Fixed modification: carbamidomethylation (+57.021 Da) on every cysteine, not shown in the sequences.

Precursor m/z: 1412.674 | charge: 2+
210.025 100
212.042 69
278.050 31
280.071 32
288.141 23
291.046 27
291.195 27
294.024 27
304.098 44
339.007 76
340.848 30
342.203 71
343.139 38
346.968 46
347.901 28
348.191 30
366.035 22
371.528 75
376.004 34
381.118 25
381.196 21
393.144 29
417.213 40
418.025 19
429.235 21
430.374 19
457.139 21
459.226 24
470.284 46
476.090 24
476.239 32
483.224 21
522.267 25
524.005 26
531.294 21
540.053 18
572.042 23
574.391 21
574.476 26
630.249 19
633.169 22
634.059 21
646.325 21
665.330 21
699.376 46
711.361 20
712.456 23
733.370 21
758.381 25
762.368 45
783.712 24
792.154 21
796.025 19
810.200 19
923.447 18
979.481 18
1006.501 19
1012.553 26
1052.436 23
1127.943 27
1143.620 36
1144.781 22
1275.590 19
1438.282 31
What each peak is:
476.239,y4
417.213,b4-H2O
Best match: FSSILDSIDVDQPEWSELTSVEEAK - possible
Neutral mass: 2823.333 Da

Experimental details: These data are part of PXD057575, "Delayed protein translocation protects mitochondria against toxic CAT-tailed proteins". The sample material stems from Saccharomyces cerevisiae. Conditions of this sample: material: cells; treatment: GFP-Trap pull-down of NS-mtGFP; medium: SLac-Ura with 0.5% galactose; time: 20 h growth; extract: on-bead tryptic digest. Peptides were generated by digestion with trypsin. These spectra were measured on impact II. Processing: isotope clusters collapsed and converted to charge 1; other peaks left as measured.